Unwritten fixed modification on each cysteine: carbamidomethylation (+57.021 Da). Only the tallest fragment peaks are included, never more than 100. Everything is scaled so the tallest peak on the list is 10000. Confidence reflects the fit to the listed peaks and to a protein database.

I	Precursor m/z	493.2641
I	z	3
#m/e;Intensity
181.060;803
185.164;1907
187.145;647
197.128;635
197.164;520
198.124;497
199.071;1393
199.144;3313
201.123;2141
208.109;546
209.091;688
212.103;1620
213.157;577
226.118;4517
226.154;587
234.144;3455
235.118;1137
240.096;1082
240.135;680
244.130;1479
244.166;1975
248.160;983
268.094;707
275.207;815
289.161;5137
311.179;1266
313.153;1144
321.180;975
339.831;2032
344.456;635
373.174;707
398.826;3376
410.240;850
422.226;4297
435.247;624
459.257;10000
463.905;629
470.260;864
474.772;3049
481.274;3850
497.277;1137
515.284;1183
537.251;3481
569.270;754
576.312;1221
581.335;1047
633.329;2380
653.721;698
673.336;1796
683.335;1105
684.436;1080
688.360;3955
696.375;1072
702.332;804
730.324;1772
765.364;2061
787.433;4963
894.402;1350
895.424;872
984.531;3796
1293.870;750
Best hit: KLVDKEDIDTSSK [probable]
Modifications: none; Chemical formula: C62H108N16O25; Bonds covered: 7 of 12; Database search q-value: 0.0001
Marked peaks:
422.226	y4
537.251	y5
234.144	y2
765.364	y7
894.402	y8
321.180	y3
569.270	y10 2+

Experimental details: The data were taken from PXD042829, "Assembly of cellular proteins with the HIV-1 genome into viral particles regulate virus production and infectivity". The sample originates from Homo sapiens. Sample conditions: strain: SupT1; material: Flag immunoprecipitate from cell lysate. Enzyme: trypsin. Which instrument? Q Exactive. These are deconvoluted peaks, so an ion of higher charge, the precursor included, can appear at its 1+ m/z.